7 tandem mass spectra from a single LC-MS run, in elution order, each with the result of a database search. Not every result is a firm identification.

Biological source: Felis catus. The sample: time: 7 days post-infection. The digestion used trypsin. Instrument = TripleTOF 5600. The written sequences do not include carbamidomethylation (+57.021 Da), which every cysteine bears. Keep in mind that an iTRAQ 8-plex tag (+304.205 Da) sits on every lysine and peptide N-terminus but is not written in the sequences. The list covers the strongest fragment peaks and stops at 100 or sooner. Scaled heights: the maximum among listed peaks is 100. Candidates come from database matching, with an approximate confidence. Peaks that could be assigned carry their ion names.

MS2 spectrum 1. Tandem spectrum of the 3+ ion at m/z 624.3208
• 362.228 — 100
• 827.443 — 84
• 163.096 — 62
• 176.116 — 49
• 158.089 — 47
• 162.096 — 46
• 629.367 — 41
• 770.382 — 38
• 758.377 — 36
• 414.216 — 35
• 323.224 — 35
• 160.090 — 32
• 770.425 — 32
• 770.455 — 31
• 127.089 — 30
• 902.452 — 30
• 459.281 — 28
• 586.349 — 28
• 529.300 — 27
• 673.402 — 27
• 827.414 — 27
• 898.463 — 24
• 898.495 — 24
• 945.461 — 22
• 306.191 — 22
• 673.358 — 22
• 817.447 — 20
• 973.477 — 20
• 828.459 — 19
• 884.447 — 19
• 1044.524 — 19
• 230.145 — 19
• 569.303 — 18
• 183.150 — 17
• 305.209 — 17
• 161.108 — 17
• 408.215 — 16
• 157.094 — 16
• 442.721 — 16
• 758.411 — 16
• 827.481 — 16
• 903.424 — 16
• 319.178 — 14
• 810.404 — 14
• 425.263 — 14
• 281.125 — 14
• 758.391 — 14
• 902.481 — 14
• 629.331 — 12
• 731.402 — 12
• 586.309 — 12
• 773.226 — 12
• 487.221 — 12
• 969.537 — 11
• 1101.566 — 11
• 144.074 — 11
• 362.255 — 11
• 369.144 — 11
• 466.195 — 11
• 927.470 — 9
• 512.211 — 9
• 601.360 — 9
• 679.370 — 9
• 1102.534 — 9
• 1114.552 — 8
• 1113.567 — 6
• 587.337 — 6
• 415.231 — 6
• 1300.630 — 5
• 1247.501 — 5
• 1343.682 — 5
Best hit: no confident match

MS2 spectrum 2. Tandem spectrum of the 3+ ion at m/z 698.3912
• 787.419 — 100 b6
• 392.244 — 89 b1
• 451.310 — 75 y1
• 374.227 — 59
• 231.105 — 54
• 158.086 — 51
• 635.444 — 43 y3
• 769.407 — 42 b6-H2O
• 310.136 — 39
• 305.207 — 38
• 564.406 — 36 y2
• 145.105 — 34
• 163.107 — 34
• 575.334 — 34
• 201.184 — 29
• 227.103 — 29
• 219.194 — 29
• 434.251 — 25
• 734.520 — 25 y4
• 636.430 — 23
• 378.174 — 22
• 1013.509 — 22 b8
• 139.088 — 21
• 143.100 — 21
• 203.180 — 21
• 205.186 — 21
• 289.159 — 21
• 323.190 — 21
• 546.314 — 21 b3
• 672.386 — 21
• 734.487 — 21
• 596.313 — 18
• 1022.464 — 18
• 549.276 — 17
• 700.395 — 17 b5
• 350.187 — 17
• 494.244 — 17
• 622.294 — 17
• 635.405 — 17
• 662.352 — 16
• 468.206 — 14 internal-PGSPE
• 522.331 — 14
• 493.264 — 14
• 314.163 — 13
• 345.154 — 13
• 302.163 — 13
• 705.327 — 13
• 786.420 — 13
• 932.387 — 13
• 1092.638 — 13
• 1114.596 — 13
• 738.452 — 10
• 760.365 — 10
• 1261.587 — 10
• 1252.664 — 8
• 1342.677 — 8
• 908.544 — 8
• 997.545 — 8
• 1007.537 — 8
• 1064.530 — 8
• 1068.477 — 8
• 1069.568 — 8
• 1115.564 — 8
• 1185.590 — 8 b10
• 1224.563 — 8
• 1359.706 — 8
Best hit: SPGPGSPETASSVAIK
P(correct): 99%

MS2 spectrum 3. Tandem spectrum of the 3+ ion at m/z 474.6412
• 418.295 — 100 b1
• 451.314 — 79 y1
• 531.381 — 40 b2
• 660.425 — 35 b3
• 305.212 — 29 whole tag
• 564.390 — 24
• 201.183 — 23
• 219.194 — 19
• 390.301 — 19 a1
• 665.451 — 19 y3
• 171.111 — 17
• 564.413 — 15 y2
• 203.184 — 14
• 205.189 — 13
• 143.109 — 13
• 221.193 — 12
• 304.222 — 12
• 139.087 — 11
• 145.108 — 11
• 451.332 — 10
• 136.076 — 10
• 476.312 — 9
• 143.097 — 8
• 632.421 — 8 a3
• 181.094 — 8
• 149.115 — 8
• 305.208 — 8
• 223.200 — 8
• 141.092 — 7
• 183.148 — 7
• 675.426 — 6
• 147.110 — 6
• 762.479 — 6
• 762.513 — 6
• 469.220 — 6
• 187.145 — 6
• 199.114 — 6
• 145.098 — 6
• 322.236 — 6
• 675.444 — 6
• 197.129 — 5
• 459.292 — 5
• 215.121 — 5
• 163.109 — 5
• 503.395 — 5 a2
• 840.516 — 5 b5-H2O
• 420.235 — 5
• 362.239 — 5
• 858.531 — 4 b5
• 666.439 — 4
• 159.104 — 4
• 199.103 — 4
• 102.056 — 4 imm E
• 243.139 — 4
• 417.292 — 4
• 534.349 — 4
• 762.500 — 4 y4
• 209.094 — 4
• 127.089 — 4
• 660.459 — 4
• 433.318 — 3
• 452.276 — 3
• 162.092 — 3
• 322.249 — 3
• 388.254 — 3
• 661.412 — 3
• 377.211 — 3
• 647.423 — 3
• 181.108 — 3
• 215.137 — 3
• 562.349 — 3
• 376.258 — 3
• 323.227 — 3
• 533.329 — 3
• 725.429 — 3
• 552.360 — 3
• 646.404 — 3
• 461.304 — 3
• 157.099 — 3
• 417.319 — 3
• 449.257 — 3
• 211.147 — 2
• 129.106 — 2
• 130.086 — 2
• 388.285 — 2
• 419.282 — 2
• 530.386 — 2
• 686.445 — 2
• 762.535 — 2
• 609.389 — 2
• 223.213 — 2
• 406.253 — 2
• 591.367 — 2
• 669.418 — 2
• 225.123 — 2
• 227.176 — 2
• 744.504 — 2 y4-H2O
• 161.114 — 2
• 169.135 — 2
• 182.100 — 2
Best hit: ILEPTLK
P(correct): 85%
Alternatives: something unlisted - 15%

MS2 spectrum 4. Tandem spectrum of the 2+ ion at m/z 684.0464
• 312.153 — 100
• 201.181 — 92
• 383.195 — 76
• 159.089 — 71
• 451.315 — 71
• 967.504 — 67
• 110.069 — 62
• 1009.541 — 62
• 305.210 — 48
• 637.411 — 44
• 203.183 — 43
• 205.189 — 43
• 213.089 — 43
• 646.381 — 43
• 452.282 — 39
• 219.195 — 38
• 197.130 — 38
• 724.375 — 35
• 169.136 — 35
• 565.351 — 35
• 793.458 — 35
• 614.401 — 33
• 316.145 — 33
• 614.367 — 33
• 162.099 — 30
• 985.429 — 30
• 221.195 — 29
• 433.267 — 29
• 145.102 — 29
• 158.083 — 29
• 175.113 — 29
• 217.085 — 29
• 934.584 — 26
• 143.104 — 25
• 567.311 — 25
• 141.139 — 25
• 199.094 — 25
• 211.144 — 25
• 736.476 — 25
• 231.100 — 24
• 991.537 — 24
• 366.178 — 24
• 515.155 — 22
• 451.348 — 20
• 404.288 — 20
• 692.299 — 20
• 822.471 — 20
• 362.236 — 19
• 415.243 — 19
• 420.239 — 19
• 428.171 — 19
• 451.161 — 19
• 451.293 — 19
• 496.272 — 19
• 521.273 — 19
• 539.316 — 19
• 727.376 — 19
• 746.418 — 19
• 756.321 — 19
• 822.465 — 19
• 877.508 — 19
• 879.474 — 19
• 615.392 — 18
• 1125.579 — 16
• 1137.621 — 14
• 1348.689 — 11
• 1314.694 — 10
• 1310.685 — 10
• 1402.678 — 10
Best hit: none found

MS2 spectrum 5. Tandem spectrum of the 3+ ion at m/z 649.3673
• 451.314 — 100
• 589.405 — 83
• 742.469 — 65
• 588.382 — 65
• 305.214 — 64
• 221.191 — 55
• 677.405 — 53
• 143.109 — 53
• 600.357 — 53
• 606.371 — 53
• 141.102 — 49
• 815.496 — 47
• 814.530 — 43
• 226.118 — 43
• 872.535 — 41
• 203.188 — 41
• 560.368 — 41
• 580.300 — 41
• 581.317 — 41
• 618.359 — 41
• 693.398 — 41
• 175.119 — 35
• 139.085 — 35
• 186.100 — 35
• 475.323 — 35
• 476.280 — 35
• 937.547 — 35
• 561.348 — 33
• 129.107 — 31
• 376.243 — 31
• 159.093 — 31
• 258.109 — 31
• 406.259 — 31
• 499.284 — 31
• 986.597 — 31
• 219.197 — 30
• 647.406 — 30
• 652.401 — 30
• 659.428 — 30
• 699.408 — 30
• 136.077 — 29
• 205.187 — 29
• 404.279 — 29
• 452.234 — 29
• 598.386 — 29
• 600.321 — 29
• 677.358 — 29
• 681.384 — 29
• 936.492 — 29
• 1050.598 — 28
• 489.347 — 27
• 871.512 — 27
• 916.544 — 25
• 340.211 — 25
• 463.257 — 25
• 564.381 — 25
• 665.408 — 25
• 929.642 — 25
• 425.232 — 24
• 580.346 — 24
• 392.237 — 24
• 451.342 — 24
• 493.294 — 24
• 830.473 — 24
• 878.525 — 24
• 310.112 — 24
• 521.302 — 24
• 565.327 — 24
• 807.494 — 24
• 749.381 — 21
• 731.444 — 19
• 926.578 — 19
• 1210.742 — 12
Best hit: no confident match

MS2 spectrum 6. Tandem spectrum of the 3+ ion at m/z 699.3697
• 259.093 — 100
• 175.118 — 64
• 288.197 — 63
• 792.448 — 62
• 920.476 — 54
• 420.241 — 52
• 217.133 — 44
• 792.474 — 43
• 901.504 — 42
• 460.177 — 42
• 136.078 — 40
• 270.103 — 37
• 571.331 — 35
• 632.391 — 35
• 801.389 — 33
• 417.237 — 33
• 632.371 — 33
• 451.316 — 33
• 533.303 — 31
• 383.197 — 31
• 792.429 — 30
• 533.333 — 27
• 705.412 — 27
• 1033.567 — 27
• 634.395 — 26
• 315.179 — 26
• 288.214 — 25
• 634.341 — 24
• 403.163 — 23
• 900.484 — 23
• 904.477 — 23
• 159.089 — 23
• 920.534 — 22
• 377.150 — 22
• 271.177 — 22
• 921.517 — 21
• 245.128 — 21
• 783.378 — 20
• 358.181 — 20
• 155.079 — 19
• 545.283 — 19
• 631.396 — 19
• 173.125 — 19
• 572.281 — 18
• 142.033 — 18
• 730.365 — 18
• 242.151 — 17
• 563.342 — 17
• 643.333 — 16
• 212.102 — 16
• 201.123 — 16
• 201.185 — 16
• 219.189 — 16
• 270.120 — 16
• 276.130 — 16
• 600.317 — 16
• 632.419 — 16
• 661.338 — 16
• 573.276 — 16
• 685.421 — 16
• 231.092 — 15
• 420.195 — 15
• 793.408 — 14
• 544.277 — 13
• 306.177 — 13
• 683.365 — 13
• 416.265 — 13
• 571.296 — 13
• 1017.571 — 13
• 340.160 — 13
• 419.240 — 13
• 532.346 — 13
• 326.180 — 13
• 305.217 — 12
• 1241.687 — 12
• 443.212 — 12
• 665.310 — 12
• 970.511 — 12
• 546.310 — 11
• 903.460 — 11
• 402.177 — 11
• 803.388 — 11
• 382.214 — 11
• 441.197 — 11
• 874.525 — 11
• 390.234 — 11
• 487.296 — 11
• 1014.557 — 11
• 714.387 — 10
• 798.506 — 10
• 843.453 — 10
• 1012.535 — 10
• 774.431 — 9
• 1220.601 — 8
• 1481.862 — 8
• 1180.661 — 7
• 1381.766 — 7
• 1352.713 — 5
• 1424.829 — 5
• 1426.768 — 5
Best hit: unknown

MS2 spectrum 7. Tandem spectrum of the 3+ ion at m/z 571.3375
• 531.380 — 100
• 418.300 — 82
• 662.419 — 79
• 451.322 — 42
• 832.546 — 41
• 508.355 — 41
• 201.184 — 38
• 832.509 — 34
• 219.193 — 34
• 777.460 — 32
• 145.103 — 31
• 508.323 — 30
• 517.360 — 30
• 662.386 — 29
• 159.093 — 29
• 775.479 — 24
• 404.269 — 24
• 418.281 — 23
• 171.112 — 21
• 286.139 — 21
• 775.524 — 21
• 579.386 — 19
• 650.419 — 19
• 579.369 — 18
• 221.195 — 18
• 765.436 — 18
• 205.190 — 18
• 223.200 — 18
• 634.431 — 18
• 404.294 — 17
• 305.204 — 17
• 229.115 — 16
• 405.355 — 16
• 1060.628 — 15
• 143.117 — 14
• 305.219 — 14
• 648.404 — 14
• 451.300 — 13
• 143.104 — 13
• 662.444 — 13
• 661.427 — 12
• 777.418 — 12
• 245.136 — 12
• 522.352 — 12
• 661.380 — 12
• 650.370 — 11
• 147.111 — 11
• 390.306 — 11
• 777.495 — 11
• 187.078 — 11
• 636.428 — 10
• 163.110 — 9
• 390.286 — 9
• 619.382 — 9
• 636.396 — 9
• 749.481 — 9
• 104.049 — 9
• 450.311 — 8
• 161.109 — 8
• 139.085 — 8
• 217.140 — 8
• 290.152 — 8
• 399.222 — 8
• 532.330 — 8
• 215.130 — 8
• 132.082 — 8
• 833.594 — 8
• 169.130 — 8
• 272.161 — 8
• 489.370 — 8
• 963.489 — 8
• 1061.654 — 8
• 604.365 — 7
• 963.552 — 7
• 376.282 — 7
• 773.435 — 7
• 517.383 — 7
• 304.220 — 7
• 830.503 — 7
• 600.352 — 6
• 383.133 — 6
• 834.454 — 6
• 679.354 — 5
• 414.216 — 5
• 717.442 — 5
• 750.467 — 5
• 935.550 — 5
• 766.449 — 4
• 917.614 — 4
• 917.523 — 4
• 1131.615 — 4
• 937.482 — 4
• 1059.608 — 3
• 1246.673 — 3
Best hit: unknown